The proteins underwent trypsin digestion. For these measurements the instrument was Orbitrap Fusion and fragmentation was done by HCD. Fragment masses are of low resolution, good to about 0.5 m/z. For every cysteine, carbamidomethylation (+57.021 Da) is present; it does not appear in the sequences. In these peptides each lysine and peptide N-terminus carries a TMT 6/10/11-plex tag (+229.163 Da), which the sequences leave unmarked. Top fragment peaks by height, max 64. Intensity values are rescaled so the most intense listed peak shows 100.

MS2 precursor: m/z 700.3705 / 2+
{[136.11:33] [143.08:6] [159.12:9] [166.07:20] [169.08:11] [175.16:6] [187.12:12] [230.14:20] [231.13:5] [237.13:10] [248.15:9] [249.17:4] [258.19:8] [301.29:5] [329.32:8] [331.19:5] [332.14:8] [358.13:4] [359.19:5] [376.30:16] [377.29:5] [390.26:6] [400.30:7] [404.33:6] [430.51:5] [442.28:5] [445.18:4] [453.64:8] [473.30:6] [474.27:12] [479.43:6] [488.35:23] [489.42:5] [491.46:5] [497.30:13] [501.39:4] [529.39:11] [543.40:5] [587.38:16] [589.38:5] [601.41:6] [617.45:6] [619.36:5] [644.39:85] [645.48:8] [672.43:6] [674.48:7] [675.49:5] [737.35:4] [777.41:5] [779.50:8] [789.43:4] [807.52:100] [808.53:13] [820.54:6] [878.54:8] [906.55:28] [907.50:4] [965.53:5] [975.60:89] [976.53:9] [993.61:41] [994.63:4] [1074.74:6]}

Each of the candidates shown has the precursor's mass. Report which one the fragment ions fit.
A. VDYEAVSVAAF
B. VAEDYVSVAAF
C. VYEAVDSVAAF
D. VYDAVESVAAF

B. For the b and y ions, the match counts are 6 for A, 9 for B, 6 for C and 6 for D.

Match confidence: near certain
Fragment matches: 807.52: b5 | 975.60: b7-H2O | 644.39: b4 | 993.61: b7 | 136.11: immonium Y | 906.55: b6 | 166.07: y1 | 808.53: b5 isotope | 529.39: b3 | 237.13: y2 | 976.53: b7-H2O isotope | 779.50: a5 | 329.32: b1 | 878.54: a6 | 645.48: b4 isotope | 400.30: b2 | 390.26: y4-NH3 | 1074.74: b8-H2O | 965.53: a7 | 301.29: a1 | 789.43: b5-H2O | 994.63: b7 isotope | 501.39: a3 | 907.50: b6 isotope